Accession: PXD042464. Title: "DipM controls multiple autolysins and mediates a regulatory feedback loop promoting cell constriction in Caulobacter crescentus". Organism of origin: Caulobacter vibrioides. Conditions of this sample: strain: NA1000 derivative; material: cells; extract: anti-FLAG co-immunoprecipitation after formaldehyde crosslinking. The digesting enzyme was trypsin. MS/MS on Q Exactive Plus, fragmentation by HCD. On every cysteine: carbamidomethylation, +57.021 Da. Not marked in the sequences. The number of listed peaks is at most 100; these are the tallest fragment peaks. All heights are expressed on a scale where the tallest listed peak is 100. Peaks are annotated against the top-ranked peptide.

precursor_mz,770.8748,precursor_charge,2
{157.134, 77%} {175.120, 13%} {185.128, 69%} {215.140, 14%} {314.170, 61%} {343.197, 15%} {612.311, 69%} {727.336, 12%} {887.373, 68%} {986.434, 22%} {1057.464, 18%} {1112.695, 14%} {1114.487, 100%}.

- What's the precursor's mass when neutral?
  (m/z − 1.00728) × 2 = 1539.735 Da.

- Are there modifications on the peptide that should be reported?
  The answer is no.

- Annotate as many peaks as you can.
  m/z 157.134: a_2+
m/z 175.120: y_1+
m/z 185.128: b_2+
m/z 314.170: b_3+
m/z 612.311: y_6+
m/z 727.336: y_7+
m/z 887.373: y_8+
m/z 986.434: y_9+
m/z 1057.464: y_10+
m/z 1114.487: y_11+

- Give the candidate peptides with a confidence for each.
  1) ALELGAVCDGPPGER: 99%

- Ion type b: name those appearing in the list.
  b2 and b3.

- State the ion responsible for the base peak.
  The peak at m/z 1114.487 comes from y_11+, that is, the last 11 residues (GAVCDGPPGER), charge 1+.